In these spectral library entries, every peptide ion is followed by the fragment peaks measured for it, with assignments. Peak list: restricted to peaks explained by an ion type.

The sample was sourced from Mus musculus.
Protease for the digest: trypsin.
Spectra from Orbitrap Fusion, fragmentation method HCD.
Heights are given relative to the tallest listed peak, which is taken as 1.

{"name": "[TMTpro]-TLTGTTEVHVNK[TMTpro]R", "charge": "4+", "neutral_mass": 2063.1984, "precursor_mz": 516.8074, "mz_values": [406.265,110.072,593.359,519.350,479.303,528.839,175.120,722.918,305.216,643.885,677.420,694.402,410.773,319.870,773.440,620.398], "intensity_values": [1.00,1.00,0.79,0.70,0.66,0.65,0.63,0.48,0.45,0.33,0.27,0.24,0.21,0.20,0.19,0.19], "label": ["b1","imm(H)","y7++","b2","y5++","y6++","y1","y10++","whole tag","y8++","b4","y9++","y4++","y5+++","y11++","b3"]}
Reliability: very high

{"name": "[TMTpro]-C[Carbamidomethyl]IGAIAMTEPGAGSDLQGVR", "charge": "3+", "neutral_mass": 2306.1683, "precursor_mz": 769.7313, "mz_values": [1056.545,706.389,819.473,890.511,959.491,528.776,635.352,831.433,572.352,1286.634,465.247,678.392,175.119,902.469,155.081,104.053,1185.583,1021.552,331.209,791.477,578.331,1039.520,305.215,774.411], "intensity_values": [1.00,0.84,0.37,0.28,0.24,0.21,0.19,0.18,0.17,0.09,0.09,0.09,0.08,0.08,0.08,0.08,0.07,0.07,0.06,0.05,0.05,0.05,0.05,0.05], "label": ["y11","b4","b5","b6","y10","y11++","b3","y8","y5","y13","b1","a4","y1","y9","PG internal","imm(M)","y12","b7","y3","a5","b2","y11-NH3","whole tag","y7"]}
Reliability: very high

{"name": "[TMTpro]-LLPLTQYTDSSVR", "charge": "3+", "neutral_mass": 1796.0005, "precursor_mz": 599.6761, "mz_values": [531.385,418.300,827.392,664.328,448.253,741.521,1056.496,136.076,390.305,175.119,955.451,274.188,938.424,563.280,230.114,305.215,101.071,503.389,810.370,1169.582,824.563,628.436], "intensity_values": [1.00,0.46,0.33,0.27,0.22,0.19,0.14,0.13,0.12,0.10,0.10,0.09,0.09,0.09,0.08,0.07,0.06,0.05,0.05,0.05,0.05,0.04], "label": ["b2","b1","y7","y6","y4","b4","y9","imm(Y)","a1","y1","y8","y2","y8-NH3","y5","TQ internal","whole tag","imm(Q)","a2","y7-NH3","y10","b5-H2O","b3"]}
Reliability: very high

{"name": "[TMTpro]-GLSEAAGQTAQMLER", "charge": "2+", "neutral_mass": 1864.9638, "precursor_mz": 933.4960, "mz_values": [175.119,1175.582,362.238,691.396,475.323,924.985,762.432,1033.516,833.472,1105.552,1104.550,1391.655,848.426,1018.558,305.217], "intensity_values": [1.00,0.71,0.70,0.54,0.50,0.45,0.43,0.43,0.42,0.39,0.34,0.33,0.26,0.25,0.25], "label": ["y1","y11","b1","b4","b2","precursor-NH3++","b5","y9","b6","y10 iso1","y10","y13","y7","b8","whole tag"]}
Reliability: high